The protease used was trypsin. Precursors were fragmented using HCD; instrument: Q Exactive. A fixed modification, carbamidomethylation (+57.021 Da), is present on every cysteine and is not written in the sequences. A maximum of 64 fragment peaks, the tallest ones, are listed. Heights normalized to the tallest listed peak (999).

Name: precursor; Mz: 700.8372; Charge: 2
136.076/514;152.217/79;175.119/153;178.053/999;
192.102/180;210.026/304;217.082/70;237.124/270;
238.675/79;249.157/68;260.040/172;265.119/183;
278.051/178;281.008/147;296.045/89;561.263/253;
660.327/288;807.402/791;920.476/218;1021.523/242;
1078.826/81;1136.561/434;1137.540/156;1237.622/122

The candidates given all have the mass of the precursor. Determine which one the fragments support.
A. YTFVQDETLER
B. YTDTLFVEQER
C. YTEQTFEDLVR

(B)
The number of matched b and y ions is 4 for A, 9 for B and 4 for C.

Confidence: 0.99
Ions assigned:
ion	m/z
imm. Y	136.076
y1	175.119
int(TD)	217.082
a2	237.124
b2	265.119
y4	561.263
y5	660.327
y6	807.402
y7	920.476
y8	1021.523
y9	1136.561
y10	1237.622